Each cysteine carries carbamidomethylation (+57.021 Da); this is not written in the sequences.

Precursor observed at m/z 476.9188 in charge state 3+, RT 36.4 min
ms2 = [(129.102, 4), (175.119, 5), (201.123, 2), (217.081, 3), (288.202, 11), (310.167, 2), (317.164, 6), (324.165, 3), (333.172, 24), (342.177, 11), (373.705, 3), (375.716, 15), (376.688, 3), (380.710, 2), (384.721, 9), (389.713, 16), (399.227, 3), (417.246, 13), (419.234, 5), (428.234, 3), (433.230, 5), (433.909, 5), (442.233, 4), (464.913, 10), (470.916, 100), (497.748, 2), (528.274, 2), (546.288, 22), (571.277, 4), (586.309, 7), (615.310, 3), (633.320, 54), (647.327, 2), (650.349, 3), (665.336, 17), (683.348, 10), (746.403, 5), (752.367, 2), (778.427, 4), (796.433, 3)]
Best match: EKRPGDISEELR, probability 0.99
Elemental formula: C59H101N19O22
Precursor mass error: -1.6 ppm
Intensity explained: 84%
Cleavages seen: 8 of 11
Protein match: Pre-mRNA-splicing factor sap145 (sap145, Q9UUI3)
Location: 314-325
Precursor neutral mass: 1427.735 Da
Residues the ladder does not order: R3-D6
Interpreted peaks:
ion	m/z
y1 +R	175.119
y2 +L	288.202
y3 +E	417.246
y4 +E	546.288
y5 +S	633.320
y5^2+	317.164
y6 +I	746.403
y6^2+	373.705
y10^2+	586.309
y11^2+ +K	650.349
b6	683.348
b6^2+	342.177
b7 +I	796.433
b8^2+ +S	442.233
b10^2+ +EE	571.277
y4-18	528.274
y5-18	615.310
b6-18	665.336
b6-18^2+	333.172
b7-18	778.427
b7-18^2+	389.713
b8-18^2+	433.230
b9-18^2+	497.748
precursor-18^3+	470.916
int. IS	201.123
int. SE	217.081

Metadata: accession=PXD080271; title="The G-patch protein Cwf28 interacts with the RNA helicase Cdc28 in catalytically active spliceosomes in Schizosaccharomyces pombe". The sample was prepared from Schizosaccharomyces pombe. Conditions of this sample: strain: h- cwf28-TAP::KanMX4; genotype: Cwf28 C-terminally TAP-tagged; material: tandem affinity purification eluate from cells; treatment: bait: Cwf28-TAP; medium: YE + 5S, 32 °C; extract: tandem affinity purification, tryptic digest. Digestion of the proteins employed trypsin. Spectra were acquired by HCD fragmentation; the instrument was LTQ Orbitrap Elite.